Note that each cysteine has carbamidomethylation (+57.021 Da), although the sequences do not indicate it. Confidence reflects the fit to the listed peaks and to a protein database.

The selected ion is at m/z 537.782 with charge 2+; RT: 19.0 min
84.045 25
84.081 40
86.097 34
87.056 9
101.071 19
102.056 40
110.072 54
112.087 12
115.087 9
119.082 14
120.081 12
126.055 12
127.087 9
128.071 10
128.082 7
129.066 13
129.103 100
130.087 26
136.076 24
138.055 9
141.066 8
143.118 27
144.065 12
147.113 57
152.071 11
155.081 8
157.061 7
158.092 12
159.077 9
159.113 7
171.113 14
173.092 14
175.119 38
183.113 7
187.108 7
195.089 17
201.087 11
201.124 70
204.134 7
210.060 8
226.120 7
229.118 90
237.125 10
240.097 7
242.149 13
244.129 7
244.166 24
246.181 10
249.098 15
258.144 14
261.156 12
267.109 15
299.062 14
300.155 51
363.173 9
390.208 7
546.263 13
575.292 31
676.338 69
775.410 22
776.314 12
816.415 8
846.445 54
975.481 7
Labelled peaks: 175.119 is y1 +R | 390.208 is y3 +QS | 575.292 is y5 +GQ | 676.338 is y6 +T | 775.410 is y7 +V | 846.445 is y8 +A | 975.481 is y9 +E | 229.118 is b2 +VE | 300.155 is b3 +A | 158.092 is y1-NH3 | 201.124 is a2 | 258.144 is VTG internal | 84.045 is E-H2O immonium | 101.071 is Q immonium | 102.056 is E immonium | 112.087 is R-NH3 immonium
Peptide: VEAVTGQQSR
How sure: confident
Close rivals: nothing close
Formula: C43H75N15O17
Calculated monoisotopic mass: 1073.5465 Da
Explained intensity: 42%
Backbone bonds with an ion: 7 of 9
Protein match: Nematode cuticle collagen N-terminal domain-containing protein (col-42, Q8I4C0)
Protein's organism: Caenorhabditis elegans
Measured neutral mass: 1073.549 Da

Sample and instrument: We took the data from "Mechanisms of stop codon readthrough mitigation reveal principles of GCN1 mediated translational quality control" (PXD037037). Species listed for the study: Caenorhabditis elegans and Homo sapiens. Peptides were produced with trypsin as the protease. Note that the data were acquired on Q Exactive HF with HCD fragmentation.